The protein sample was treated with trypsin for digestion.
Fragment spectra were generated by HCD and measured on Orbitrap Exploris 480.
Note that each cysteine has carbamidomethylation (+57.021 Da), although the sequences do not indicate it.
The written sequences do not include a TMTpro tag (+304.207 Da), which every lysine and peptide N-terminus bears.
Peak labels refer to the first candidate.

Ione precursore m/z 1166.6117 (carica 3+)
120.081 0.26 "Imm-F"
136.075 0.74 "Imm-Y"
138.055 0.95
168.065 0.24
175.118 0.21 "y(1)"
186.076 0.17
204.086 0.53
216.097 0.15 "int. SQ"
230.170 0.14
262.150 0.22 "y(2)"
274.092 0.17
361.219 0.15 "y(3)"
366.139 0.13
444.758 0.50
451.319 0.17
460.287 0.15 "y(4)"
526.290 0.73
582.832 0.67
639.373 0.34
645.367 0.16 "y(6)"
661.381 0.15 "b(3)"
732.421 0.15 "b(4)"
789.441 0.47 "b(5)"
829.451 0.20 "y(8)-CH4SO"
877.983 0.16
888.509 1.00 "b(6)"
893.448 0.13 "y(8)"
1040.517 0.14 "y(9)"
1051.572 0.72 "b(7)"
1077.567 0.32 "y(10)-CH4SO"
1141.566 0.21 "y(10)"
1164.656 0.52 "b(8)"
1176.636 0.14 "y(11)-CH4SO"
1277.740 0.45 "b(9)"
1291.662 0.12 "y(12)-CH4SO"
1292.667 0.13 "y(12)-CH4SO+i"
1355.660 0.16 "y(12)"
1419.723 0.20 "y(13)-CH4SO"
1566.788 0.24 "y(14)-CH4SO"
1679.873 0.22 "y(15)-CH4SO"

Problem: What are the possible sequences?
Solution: IQDAGVYLLYSQVLFQDVTFTM(+15.99)GQVVSR [99%]

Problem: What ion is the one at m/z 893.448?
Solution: m/z 893.448 = y(8); the last 8 residues (TMGQVVSR), charge 1+.